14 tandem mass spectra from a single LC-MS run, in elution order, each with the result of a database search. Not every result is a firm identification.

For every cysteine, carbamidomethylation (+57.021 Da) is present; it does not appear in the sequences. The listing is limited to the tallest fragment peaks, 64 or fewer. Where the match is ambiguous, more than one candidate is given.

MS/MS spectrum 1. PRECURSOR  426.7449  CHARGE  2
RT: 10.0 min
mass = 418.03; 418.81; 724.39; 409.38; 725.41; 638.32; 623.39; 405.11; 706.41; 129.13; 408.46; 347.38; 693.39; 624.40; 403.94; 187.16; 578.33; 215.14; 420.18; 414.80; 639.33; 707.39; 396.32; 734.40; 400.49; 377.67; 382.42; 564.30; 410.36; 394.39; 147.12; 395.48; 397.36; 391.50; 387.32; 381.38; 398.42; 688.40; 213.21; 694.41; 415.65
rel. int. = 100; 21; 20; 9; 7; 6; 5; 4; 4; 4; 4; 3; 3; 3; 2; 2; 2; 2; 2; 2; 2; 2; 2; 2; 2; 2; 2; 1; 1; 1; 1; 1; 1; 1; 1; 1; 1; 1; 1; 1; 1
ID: KTFESIK
Estimated confidence: long shot
Lower-ranked matches: KTFESLK (long shot); KTFTVEK (long shot)
Interpreted peaks (top candidate): 129.13: y1-H2O; 347.38: y3; 418.03: p-H2O²⁺; 623.39: y5; 624.40: y5 M+1; 724.39: y6; 725.41: y6 M+1

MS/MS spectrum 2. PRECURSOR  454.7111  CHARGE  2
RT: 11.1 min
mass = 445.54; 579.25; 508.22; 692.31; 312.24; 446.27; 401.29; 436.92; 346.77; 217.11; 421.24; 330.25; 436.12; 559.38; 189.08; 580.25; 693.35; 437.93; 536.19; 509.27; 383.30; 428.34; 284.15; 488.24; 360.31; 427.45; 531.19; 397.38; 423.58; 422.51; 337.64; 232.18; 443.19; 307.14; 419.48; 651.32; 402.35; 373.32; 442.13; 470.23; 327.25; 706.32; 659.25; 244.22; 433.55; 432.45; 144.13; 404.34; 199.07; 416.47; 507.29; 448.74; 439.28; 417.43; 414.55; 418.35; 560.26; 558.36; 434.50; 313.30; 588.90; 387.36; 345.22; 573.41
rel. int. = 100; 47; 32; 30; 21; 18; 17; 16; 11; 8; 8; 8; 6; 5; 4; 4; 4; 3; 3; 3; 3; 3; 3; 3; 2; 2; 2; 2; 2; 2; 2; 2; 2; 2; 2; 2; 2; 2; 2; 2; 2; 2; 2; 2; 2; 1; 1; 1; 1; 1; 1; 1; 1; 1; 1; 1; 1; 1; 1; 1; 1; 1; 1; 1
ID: none found

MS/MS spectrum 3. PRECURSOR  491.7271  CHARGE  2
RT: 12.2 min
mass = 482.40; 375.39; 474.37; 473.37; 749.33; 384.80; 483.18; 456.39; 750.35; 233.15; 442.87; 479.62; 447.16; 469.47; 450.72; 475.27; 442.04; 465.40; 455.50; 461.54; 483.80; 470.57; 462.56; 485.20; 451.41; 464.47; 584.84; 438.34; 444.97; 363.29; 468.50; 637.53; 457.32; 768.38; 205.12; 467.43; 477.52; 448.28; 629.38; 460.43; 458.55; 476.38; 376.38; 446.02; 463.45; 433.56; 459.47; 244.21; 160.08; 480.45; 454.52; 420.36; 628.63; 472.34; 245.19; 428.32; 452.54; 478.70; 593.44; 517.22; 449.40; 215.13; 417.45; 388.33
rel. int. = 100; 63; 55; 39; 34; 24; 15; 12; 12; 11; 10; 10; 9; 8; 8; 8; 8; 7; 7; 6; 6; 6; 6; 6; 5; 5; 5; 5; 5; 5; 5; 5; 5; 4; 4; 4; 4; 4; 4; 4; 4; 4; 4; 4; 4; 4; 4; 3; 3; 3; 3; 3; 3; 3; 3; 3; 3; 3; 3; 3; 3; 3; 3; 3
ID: no peptide assigned

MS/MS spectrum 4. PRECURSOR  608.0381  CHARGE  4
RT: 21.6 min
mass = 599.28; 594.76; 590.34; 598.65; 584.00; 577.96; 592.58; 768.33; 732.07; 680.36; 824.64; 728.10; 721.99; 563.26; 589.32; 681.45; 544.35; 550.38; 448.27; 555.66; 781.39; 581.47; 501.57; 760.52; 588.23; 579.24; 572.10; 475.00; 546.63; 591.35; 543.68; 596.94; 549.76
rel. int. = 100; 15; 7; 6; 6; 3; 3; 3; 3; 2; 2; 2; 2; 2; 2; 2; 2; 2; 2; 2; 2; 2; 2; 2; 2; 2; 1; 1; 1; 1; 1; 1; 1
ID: unassigned

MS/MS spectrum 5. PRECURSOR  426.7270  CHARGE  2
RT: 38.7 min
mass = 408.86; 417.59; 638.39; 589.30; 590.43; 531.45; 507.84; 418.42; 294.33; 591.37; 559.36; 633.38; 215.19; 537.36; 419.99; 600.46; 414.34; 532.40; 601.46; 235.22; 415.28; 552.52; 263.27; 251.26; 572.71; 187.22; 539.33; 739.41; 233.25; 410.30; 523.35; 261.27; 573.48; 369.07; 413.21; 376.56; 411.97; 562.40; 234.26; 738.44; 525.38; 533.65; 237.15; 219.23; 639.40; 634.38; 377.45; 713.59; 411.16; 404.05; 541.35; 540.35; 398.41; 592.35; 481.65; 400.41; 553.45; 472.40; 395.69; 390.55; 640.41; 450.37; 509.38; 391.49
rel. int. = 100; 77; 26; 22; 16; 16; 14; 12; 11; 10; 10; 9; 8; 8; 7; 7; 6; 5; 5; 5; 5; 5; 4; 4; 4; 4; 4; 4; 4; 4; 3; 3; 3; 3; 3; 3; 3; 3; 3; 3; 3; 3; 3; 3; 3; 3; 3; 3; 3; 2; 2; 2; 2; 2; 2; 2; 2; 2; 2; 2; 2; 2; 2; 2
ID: LTTQDFK
Estimated confidence: toss-up
Interpreted peaks: 187.22: a2; 215.19: b2; 294.33: y2; 417.59: p-H2O²⁺; 537.36: y4; 541.35: b5-H2O; 559.36: b5; 638.39: y5; 639.40: y5 M+1; 739.41: y6

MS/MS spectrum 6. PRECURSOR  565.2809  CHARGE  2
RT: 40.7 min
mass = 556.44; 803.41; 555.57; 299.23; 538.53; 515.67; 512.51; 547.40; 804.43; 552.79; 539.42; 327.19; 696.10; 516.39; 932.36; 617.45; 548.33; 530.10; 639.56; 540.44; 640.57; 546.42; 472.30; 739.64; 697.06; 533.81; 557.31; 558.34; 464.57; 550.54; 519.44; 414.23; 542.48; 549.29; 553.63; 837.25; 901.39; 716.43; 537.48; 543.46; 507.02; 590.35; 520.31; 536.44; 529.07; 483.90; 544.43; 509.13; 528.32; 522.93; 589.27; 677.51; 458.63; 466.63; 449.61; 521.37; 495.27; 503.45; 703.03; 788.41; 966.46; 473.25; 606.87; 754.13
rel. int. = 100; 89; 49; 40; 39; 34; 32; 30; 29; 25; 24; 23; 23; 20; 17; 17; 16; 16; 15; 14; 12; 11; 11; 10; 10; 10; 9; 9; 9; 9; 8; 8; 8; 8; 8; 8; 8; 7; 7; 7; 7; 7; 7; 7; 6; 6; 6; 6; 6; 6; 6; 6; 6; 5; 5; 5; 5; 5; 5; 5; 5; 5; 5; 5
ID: YYSVNEVQK
Estimated confidence: likely
Interpreted peaks: 299.23: a2; 327.19: b2; 414.23: b3; 495.27: b4-H2O; 503.45: y4; 556.44: p-H2O²⁺; 617.45: y5; 716.43: y6; 803.41: y7; 804.43: y7 M+1

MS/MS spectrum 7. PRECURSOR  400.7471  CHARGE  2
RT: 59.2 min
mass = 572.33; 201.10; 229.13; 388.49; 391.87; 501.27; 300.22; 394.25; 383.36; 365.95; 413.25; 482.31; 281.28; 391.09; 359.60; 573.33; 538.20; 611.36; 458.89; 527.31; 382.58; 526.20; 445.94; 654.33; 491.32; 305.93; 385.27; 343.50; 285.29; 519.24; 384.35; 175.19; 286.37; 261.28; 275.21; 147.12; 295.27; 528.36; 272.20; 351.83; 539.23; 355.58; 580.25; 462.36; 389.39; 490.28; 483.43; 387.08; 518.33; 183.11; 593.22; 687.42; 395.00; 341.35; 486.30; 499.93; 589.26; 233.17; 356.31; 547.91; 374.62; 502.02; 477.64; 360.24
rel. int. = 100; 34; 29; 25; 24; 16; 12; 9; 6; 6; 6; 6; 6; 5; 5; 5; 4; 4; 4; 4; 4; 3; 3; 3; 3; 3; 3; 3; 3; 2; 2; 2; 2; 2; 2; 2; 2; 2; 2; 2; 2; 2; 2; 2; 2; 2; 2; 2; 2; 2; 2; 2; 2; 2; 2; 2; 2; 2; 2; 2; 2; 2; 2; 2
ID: DLAIIQK
Estimated confidence: very likely
Share of listed intensity explained: 59%
Cleavages seen: 5 of 6
Interpreted peaks: 147.12: y1; 201.10: a2; 229.13: b2; 272.20: a3; 275.21: y2; 300.22: b3; 385.27: a4; 391.87: p-H2O²⁺; 413.25: b4; 501.27: y4; 572.33: y5; 573.33: y5 M+1; 654.33: b6

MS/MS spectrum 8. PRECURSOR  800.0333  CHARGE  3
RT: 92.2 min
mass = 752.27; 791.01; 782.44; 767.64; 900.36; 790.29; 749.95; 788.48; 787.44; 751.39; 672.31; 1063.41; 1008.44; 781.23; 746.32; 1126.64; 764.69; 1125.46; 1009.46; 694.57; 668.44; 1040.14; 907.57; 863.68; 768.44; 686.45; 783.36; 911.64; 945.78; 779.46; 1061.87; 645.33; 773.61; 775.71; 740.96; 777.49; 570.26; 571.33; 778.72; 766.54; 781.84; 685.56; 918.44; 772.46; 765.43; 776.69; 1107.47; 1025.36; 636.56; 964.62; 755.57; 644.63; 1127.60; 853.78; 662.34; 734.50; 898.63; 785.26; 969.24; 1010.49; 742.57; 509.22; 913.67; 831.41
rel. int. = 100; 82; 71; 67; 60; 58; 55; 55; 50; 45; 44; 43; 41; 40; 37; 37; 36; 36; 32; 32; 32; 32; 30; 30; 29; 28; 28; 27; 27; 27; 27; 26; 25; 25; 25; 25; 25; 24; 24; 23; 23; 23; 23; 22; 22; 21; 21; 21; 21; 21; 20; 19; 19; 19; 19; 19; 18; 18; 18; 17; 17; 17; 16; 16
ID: SHQLEQALENGQYVEYCAMK
Estimated confidence: very likely
Share of listed intensity explained: 20%
Cleavages seen: 7 of 19
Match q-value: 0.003
Interpreted peaks: 509.22: y4; 668.44: b12²⁺; 672.31: y5; 746.32: y12²⁺; 749.95: b13²⁺; 900.36: y7; 907.57: b8; 945.78: b16²⁺; 1025.36: b17²⁺; 1063.41: y8; 1126.64: b19²⁺

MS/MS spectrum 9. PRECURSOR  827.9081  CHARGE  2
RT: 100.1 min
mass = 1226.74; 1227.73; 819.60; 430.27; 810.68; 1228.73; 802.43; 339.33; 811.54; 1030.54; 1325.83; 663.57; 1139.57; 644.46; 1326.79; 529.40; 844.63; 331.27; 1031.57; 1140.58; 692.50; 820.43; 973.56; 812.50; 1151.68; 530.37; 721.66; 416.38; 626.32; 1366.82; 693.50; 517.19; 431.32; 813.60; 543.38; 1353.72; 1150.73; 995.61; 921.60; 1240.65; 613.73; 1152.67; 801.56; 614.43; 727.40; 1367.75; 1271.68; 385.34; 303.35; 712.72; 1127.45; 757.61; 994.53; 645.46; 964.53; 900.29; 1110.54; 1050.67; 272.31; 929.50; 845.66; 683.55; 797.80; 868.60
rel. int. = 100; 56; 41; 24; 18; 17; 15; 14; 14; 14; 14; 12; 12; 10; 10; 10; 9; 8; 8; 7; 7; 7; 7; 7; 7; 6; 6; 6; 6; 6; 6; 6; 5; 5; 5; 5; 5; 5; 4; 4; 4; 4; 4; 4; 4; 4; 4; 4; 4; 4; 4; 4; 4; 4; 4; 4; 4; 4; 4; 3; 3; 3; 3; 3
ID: not identified

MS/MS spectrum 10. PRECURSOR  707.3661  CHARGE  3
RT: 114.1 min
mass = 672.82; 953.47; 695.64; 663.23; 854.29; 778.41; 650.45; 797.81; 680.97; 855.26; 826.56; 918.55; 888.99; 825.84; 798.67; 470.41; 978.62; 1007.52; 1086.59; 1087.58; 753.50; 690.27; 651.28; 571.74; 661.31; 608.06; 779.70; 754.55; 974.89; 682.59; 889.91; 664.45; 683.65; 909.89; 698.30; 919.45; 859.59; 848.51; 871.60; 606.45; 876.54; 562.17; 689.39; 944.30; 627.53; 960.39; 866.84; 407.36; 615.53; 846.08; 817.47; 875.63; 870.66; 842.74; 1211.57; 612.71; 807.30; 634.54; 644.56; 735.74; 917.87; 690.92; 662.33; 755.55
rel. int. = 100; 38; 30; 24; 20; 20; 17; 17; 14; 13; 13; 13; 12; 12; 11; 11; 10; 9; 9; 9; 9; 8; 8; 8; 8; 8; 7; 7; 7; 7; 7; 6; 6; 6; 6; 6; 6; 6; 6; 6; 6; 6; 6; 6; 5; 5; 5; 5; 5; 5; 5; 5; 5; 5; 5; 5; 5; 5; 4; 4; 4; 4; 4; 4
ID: unassigned

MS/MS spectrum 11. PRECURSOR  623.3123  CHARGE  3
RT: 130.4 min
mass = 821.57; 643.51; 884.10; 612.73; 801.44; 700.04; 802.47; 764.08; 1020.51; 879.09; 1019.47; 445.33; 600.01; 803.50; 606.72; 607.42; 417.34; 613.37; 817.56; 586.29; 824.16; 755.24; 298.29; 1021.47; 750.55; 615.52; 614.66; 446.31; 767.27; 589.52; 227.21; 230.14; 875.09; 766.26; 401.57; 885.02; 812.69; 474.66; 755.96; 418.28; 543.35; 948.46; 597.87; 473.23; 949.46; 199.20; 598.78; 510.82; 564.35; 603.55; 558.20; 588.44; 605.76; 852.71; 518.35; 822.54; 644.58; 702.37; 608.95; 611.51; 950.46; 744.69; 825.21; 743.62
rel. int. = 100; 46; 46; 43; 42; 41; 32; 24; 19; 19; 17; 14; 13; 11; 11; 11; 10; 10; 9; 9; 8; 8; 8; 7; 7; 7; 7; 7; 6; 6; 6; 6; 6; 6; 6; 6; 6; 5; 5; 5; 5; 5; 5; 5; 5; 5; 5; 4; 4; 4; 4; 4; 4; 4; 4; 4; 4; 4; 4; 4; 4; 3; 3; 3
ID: unidentified

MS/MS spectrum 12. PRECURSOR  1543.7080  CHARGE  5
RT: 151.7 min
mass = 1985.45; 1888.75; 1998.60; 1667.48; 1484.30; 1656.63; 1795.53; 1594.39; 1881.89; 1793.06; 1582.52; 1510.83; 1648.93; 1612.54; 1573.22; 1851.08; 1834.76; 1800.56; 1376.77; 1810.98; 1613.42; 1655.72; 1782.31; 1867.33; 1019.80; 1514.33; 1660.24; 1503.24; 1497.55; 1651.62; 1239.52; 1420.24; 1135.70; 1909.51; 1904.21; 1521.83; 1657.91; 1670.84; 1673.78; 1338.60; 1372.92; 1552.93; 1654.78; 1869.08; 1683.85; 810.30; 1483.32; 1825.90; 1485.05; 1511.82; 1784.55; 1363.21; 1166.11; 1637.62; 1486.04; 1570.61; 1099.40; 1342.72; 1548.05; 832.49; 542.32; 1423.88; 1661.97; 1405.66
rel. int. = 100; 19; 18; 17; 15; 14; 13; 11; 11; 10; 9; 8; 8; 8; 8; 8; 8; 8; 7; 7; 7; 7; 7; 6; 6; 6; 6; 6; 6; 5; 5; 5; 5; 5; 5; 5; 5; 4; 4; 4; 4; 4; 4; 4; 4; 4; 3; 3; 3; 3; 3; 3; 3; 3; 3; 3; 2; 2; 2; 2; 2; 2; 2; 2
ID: no peptide assigned

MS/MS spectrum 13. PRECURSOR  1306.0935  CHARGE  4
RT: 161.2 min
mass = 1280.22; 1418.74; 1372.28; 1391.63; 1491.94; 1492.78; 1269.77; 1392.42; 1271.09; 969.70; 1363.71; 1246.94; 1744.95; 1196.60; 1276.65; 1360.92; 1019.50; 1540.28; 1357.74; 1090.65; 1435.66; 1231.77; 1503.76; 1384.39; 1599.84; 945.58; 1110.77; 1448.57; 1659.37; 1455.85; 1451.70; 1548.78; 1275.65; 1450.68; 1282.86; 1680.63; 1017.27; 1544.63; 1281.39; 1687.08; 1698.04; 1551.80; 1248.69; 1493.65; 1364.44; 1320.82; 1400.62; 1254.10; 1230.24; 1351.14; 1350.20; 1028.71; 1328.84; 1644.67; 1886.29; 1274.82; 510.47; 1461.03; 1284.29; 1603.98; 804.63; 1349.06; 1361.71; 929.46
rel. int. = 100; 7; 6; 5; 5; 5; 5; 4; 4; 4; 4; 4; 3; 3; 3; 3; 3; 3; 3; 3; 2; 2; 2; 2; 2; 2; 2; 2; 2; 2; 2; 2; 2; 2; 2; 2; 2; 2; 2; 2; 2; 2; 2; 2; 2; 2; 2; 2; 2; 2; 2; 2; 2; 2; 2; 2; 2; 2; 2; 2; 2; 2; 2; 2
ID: no reliable match

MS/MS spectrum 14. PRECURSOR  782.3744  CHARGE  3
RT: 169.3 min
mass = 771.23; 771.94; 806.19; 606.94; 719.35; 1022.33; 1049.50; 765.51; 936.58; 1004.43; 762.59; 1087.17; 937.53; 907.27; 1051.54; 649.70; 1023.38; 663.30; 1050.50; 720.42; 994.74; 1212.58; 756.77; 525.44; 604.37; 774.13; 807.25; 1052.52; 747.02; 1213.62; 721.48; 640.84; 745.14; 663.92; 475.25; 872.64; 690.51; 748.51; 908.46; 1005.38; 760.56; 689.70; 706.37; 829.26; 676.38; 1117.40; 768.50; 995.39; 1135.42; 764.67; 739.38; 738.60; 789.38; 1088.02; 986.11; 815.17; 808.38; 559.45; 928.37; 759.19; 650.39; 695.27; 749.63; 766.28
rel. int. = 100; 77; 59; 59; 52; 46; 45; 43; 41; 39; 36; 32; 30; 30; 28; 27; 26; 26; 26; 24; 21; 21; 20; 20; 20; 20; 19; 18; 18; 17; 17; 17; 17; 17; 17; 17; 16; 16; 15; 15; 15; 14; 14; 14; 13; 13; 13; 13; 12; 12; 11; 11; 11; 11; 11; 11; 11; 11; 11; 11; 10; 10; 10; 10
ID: unassigned

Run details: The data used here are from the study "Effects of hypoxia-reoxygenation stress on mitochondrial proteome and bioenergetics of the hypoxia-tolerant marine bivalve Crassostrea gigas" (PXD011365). The sample comes from Magallana gigas. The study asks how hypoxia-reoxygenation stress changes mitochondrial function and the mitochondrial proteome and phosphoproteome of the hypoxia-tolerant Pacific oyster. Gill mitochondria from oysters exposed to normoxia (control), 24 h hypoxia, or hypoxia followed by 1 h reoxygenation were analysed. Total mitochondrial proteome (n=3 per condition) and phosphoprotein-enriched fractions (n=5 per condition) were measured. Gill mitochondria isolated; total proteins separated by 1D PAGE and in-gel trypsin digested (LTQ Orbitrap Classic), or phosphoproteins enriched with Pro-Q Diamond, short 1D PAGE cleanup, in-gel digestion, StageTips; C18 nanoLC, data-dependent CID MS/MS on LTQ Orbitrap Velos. The proteins were cleaved with trypsin. Method used for fragmentation: CID. MS2 resolution: low (0.5 m/z tolerance).